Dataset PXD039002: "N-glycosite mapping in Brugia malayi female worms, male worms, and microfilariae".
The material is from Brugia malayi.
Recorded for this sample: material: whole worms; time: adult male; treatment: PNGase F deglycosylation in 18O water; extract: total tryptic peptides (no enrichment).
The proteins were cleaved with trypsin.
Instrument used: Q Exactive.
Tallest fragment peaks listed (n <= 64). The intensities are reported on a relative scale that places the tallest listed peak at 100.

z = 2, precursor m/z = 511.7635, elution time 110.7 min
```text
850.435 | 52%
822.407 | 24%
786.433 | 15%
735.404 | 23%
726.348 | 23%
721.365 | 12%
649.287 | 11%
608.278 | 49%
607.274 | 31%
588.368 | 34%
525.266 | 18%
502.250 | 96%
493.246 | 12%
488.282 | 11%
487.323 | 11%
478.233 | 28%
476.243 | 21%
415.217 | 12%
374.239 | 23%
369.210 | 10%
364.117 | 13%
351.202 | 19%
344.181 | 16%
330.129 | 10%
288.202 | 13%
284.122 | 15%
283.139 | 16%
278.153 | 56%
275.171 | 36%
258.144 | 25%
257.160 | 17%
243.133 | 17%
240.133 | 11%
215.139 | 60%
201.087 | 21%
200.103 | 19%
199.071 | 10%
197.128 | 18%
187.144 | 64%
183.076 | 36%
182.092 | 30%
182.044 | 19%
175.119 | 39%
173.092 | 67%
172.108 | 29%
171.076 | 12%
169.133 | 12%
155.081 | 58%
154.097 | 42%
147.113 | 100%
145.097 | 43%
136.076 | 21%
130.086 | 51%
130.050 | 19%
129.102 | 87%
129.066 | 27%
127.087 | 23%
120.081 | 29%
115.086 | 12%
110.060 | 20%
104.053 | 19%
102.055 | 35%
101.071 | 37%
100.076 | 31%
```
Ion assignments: y1 147.113 | y2 275.171 | y3 374.239 | y4 487.323 | y5 588.368 | y6 735.404 | y7 850.435 | y8^2 476.243 | b2 173.092 | b6 649.287 | y1-18 129.102 | y1-17 130.086 | y2-18 257.160 | y2-17 258.144 | y7-64 786.433 | b2-18 155.081 | a2 145.097 | internal-TDM(ox) 364.117 | imm. Q 101.071 | imm. M 104.053
Best hit: ATDM(ox)TLVQK (prob. 99%)
PTMs: oxidation on M4
Formula: C42H75N11O16S
Calculated mass: 1021.5114 Da
Matched intensity: 40%
Backbone bonds with an ion: 8 of 8
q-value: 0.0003
Source protein: BMA-MYO-3 (Bma-myo-3, A0A1P6BIP7)
Protein positions: 548-556
Species: Brugia malayi